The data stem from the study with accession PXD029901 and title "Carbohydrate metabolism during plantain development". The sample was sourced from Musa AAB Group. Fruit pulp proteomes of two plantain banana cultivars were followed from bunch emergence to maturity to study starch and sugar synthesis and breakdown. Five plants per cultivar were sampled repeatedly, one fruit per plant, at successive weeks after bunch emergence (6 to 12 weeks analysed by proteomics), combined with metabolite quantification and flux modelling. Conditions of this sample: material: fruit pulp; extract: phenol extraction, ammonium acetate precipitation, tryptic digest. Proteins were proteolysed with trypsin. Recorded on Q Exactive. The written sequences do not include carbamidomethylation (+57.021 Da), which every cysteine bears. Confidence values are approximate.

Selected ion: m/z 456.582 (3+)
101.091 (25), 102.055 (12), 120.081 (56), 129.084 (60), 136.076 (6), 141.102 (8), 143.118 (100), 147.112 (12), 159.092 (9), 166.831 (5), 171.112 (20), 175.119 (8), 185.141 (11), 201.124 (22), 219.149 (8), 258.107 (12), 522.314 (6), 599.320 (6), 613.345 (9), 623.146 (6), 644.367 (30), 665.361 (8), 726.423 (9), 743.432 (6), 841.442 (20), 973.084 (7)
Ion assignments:
imm E: 102.055
imm F: 120.081
imm Y: 136.076
a(2): 143.118
y(1): 147.112
b(2): 171.112
internal GAE: 258.107
y(10)++: 599.320
y(4): 613.345
y(5): 726.423
y(6): 841.442
Best hit: GLGAEVDLFYRK
Assignment confidence: strong
Competing matches: none close
Modified residues: none; Formula: C63H98N16O18; Theoretical neutral mass: 1366.7245 Da; Backbone bonds with an ion: 5 of 11; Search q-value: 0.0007; Observed mass: 1366.724 Da